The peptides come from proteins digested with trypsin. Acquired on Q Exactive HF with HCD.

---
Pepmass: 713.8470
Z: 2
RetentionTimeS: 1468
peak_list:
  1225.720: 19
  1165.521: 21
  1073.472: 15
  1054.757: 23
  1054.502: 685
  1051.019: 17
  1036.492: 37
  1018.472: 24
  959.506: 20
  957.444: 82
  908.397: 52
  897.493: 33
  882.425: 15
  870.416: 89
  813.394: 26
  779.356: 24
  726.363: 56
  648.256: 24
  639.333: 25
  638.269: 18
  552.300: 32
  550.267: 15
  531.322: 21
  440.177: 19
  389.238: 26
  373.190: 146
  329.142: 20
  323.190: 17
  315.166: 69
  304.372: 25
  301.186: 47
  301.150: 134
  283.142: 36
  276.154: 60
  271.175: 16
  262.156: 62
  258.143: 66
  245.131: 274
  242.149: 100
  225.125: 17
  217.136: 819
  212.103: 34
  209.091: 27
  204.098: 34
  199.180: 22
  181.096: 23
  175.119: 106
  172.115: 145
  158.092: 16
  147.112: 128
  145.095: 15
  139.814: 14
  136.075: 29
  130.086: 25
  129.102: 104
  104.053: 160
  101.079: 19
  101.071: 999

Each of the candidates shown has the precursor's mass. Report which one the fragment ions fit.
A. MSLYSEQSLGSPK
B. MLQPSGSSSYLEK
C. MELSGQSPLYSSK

B
The b and y ions that match come to 1 for A, 12 for B and 1 for C.

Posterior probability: 99%
Marked peaks: 147.112 = y1 | 276.154 = y2 | 389.238 = y3 | 552.300 = y4 | 639.333 = y5 | 726.363 = y6 | 813.394 = y7 | 870.416 = y8 | 957.444 = y9 | 1054.502 = y10 | 245.131 = b2 | 373.190 = b3 | 129.102 = y1-H2O | 130.086 = y1-NH3 | 258.143 = y2-H2O | 1036.492 = y10-H2O | 217.136 = a2 | 242.149 = LQ internal | 329.142 = PSGS internal | 101.071 = Q immonium | 104.053 = M immonium | 136.075 = Y immonium